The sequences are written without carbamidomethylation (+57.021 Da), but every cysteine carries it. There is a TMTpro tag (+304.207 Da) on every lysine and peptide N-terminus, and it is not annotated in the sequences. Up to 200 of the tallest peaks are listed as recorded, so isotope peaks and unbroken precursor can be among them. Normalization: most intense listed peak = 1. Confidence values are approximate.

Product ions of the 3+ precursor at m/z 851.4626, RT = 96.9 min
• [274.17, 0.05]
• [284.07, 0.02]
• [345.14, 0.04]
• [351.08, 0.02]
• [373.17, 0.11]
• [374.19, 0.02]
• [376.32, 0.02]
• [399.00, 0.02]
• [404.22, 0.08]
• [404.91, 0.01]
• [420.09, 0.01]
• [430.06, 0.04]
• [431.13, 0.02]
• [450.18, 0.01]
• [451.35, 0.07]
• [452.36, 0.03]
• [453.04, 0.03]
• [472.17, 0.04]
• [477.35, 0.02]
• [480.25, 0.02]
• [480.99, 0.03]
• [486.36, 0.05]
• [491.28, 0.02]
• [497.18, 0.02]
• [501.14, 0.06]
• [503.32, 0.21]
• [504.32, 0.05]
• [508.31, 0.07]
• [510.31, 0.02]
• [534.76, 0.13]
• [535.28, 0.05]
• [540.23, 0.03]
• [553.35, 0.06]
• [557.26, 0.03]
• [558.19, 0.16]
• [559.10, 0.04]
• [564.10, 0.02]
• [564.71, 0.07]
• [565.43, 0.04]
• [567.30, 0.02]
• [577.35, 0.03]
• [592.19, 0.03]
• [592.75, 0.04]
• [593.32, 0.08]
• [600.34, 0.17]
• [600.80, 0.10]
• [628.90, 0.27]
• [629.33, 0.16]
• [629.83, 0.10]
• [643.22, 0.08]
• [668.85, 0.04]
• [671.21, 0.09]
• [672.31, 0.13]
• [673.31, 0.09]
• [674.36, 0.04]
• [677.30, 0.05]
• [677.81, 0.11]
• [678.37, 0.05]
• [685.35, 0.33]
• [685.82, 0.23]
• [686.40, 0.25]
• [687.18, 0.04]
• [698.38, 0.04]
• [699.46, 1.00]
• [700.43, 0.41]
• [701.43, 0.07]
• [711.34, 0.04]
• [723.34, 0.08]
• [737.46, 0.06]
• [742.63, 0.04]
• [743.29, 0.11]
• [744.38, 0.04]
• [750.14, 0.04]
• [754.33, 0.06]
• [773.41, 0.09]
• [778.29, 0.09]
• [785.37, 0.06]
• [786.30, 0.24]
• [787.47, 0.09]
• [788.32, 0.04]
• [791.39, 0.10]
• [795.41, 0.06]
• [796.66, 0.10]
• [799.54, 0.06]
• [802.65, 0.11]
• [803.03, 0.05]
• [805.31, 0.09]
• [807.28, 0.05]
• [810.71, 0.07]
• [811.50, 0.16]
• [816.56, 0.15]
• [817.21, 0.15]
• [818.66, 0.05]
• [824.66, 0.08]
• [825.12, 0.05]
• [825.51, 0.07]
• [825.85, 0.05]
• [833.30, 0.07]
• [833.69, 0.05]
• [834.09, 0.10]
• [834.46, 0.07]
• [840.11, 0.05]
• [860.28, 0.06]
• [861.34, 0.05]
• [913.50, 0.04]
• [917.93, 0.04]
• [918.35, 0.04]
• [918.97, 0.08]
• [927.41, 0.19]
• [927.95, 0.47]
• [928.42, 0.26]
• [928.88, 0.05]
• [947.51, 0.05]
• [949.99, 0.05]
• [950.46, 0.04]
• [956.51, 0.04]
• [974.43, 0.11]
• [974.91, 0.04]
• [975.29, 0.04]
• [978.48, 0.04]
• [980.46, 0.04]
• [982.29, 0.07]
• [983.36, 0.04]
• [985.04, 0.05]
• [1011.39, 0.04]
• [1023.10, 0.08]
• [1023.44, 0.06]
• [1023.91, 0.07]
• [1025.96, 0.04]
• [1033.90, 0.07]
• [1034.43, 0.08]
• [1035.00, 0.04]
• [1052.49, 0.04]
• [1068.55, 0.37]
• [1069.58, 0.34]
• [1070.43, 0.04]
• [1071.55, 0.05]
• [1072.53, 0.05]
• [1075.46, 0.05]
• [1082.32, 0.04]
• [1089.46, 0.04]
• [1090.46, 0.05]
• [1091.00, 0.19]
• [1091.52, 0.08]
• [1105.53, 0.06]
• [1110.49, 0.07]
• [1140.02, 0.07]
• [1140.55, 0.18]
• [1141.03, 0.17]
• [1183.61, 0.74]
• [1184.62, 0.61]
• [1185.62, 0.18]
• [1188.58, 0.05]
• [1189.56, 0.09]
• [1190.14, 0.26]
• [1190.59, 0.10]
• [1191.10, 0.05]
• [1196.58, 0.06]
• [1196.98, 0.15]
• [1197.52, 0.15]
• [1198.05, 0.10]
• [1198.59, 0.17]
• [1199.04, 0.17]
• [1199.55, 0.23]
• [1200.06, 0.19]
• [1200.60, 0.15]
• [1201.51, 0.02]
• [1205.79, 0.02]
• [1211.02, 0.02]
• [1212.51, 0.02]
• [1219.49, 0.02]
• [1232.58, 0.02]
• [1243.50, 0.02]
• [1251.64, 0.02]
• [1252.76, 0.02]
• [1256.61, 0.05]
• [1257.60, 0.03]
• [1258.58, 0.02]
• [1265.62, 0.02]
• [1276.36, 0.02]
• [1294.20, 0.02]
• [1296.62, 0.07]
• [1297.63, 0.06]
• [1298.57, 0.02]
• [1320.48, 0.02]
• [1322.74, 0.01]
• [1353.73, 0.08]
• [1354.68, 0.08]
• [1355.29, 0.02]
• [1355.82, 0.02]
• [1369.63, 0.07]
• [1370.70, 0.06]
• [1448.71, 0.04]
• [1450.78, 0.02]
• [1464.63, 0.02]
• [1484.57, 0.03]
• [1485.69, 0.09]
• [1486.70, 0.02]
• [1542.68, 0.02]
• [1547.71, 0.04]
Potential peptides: {"VVPVPCDGAGIDPDALDALVVR": "secure"}
Chemical formula: C106[13C]7H187N27[15N]2O35S; Calculated mass: 2551.3641 Da; Mass error: +0.7 ppm; Backbone bonds with an ion: 17 of 21; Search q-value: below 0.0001; Source protein: Aromatic-amino-acid aminotransferase (KY5_4552, A0A291QCQ6); Observed mass: 2551.366 Da; Stretches of unproven order: P5-C6, G8-A9, D14-A15, A18-L19
Fragment annotation: 274.17 = y2 +VR, 373.17 = y3 +V, 557.26 = y5 +AL, 672.31 = y6 +D, 785.37 = y7 +L, 1068.55 = y10 +PDA, 534.76 = y10 2+, 1183.61 = y11 +D, 1296.62 = y12 +I, 1353.73 = y13 +G, 677.81 = y13 2+, 927.95 = y18 2+, 404.22 = b1 +V, 503.32 = b2 +V, 600.34 = b3 +P, 699.46 = b4 +V, 956.51 = b6 +PC, 1071.55 = b7 +D, 1199.55 = b9 +GA, 1256.61 = b10 +G, 1369.63 = b11 +I, 685.35 = b11 2+, 791.39 = b13 2+ +DP, 1091.00 = b19 2+, 1140.55 = b20 2+ +V, 1189.56 = b21 2+ +V, 374.19 = y3 M+1, 504.32 = b2 M+1, 700.43 = b4 M+1, 1184.62 = y11 M+1, 1257.60 = b10 M+1, 1297.63 = y12 M+1, 1354.68 = y13 M+1, 1370.70 = b11 M+1

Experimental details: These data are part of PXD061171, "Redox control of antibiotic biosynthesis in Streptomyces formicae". Derived from Streptomyces formicae. Recorded for this sample: material: whole-cell biomass; medium: SFM agar; time: 5 days growth. The sample was digested using trypsin. Fragmentation: CID; instrument: Orbitrap Eclipse. Low-resolution MS/MS; allow 0.5 m/z on fragment masses.